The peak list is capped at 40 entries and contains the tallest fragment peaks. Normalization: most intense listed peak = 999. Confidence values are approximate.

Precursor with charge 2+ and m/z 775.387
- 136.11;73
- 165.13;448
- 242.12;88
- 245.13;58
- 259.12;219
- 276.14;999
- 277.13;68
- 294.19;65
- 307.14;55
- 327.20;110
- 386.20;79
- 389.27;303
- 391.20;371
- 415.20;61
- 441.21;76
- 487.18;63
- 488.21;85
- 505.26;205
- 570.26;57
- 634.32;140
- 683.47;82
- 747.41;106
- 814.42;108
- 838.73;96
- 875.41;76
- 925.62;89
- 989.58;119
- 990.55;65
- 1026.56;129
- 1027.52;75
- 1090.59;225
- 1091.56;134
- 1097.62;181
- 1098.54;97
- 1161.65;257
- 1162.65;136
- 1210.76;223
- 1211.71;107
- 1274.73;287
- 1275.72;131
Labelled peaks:
b2	276.14
y3	391.20
b3	389.27
y11	1274.73
y10	1161.65
y9	1090.59
b2-NH3	259.12
y4	505.26
y5	634.32
y10 13C	1162.65
y9 13C	1091.56
y11 13C	1275.72
y8	989.58
y6	747.41
y4-NH3	488.21
y7	875.41
y8 13C	990.55
y2	294.19
y4-H2O	487.18
Assignment: FQLATNQLENPM(+15.99)K, 99%
Mods: oxidation on M12 | Elemental formula: C67H108N18O22S | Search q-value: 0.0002 | Species: Ruminiclostridium cellulolyticum | Measured neutral mass: 1548.759 Da

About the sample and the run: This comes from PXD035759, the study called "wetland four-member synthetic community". Conditions of this sample: organism: Ruminiclostridium cellulolyticum + Desulfovibrio vulgaris + Methanospirillum hungatei + Methanosaeta concilii; strain: H10 + Hildenborough + JF-1 + GP6; material: cells (quad-culture cell pellet); medium: modified VM medium with 10 g/L cellulose. Digestion was done with trypsin. Instrument: LTQ Orbitrap Elite (fragmentation by HCD). Expect fragment mass errors of up to 0.5 m/z.